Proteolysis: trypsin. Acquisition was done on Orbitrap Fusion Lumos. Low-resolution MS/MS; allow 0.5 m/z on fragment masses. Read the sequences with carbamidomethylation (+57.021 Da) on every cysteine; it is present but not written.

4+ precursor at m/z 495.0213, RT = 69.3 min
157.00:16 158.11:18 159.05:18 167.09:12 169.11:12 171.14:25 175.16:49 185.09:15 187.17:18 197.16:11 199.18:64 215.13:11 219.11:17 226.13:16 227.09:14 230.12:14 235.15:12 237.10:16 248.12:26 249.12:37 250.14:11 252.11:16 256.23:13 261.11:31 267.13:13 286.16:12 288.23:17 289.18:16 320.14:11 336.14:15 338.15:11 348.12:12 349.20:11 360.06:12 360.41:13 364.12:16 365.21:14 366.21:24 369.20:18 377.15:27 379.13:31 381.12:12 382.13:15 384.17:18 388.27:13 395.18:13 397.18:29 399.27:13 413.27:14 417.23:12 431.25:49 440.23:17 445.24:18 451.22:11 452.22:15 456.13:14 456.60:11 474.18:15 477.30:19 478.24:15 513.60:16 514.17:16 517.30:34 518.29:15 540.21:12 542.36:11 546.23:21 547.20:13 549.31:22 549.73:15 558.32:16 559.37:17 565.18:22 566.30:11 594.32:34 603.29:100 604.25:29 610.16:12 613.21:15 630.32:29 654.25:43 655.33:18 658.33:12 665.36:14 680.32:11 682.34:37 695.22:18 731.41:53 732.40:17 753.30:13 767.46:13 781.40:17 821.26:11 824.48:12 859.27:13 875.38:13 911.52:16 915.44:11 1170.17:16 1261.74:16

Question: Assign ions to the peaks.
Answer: 175.16 [y1+] | 682.34 [b7+] | 249.12 [b5++] | 517.30 [y4+] | 630.32 [y5+] | 549.31 [y10++] | 158.11 [y1-NH3+] | 288.23 [y2+] | 781.40 [b8+ or b16++] | 911.52 [y8+] | 518.29 [y4+ isotope] | 665.36 [b7-NH3+ or b14-H2O++] | 767.46 [y6+] | 399.27 [b4+] | 824.48 [y7+] | 215.13 [a3+]

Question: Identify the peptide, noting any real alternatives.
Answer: GNARPSVVVADSGHLTQLR - 99%

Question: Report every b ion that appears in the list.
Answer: b4, b5 and b7.

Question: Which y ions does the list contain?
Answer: y1, y2, y4, y5, y6, y7, y8 and y10.

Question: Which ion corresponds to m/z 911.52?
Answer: At m/z 911.52 the ion is y8+, which denotes the last 8 residues (SGHLTQLR), charge 1+.